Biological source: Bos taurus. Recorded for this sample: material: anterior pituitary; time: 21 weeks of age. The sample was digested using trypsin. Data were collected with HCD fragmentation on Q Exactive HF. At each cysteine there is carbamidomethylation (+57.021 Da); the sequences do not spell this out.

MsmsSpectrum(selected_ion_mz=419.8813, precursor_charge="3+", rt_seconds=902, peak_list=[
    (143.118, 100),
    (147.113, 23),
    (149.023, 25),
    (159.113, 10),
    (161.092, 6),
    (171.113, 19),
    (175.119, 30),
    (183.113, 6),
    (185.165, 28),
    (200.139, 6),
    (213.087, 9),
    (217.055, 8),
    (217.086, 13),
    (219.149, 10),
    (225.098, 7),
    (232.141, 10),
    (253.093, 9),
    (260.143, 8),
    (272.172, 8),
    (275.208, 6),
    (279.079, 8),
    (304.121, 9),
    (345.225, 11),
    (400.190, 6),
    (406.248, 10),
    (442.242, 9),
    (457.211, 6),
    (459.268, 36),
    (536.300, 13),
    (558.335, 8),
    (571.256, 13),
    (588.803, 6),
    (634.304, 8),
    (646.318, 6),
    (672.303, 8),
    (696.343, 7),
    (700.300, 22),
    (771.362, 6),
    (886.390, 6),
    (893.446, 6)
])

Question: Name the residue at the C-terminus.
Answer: Arginine, R.

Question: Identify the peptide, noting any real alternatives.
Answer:
1. RDQGNEVNIGR	99%

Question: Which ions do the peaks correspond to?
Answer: 175.119 y1 | 232.141 y2 | 345.225 y3 | 400.190 b3 | 442.242 y4-NH3 | 457.211 b4 | 459.268 y4 | 558.335 y5 | 571.256 b5 | 672.303 a6 | 700.300 b6

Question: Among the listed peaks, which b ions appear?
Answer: b3, b4, b5 and b6.

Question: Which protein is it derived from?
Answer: Beta-1,4-galactosyltransferase (B4GALT4, F6RH18), residues 291 to 301.